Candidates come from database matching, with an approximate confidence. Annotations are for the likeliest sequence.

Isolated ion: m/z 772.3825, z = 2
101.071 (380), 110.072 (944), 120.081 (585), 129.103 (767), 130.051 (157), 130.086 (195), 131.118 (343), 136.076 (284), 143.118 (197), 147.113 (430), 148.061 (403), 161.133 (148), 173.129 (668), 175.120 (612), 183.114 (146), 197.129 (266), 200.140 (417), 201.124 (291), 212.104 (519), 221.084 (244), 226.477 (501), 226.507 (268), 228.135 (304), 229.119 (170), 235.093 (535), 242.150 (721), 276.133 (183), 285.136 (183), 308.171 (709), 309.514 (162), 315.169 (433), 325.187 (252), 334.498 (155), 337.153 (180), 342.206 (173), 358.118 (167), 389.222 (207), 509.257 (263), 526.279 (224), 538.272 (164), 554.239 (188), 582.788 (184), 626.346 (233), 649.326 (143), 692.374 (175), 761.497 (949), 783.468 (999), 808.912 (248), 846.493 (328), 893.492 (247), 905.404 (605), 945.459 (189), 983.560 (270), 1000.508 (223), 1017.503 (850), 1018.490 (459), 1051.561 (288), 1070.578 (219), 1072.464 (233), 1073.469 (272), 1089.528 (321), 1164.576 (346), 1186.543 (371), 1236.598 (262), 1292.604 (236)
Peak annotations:
ion	m/z
y1 +K	147.11
y8	905.40
y9 +L	1018.49
y10 +A	1089.53
y11 +F	1236.60
b3 +GLH	308.17
b5 +FA	526.28
y1-H2O	129.10
y1-NH3	130.09
a2	143.12
Imm-H	110.07
Imm-F	120.08
Candidate: GLHFALPC[Carbamidomethyl]ADDTVK (0.90)
Modified residues: carbamidomethylation on C8 | Molecular formula: C68H106N18O21S | Theoretical neutral mass: 1542.7501 Da | Explained intensity: 25% | Cleavages seen: 5 of 13 | Protein match: DNA polymerase alpha-binding protein (CTF4, Q01454) | Organism: Saccharomyces cerevisiae | Neutral mass: 1542.750 Da | Order not shown by the fragments: G1-H3, P7-V13

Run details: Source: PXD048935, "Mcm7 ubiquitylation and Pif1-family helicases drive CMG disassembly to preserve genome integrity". Sample species: Saccharomyces cerevisiae. Sample conditions: strain: W303 background; material: cell extract immunoprecipitate; time: mid S-phase; extract: IgG immunoprecipitation, gel lane cut into 40 slices. The digestion used trypsin. These spectra were measured on Orbitrap Exploris 480.